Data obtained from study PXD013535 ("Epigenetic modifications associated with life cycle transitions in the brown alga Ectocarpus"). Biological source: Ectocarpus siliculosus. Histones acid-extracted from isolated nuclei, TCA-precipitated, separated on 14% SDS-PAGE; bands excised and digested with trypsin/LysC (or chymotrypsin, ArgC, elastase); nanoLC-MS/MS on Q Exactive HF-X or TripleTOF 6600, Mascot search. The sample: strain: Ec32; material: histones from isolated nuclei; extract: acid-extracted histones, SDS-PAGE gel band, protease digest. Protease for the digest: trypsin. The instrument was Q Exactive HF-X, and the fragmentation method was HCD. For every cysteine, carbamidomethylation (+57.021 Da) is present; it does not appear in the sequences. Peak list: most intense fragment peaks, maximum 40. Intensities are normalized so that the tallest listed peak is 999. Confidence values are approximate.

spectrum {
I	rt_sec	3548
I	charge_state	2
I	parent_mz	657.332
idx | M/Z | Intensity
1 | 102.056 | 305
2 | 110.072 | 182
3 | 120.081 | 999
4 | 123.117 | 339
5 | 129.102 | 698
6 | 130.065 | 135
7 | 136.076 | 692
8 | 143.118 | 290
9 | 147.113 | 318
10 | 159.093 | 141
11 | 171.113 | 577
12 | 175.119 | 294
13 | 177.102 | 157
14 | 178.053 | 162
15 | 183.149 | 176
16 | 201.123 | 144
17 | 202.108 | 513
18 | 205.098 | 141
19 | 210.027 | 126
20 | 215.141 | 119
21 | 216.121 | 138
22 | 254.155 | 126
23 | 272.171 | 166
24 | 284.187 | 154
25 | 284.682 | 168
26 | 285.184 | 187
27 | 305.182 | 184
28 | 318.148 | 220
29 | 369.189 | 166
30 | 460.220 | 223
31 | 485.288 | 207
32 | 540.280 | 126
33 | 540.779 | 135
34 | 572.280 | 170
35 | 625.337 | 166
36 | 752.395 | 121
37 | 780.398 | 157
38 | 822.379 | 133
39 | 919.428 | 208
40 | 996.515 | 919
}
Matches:
- GLM(ox)PFNGYISAK [90%]
Elemental formula: C60H92N14O17S
Monoisotopic mass: 1312.6486 Da
Source protein: Eukaryotic elongation factor-1 B beta (EEF1Bbeta, D8LPS7)
Protein positions: 12-23
Measured neutral mass: 1312.649 Da
Order taken from the database: G1-L2, P4-F5, N6-I9, S10-A11
Identified fragments: 147.113 is y1, 305.182 is y3, 752.395 is y7, 996.515 is y9, 572.280 is y10++, 171.113 is b2, 318.148 is b3, 129.102 is y1-H2O, 201.123 is y2-NH3, 540.280 is y10-CH4SO++, 143.118 is a2, 120.081 is Imm-F, 136.076 is Imm-Y, 540.779 is y10-CH4SO++ isotope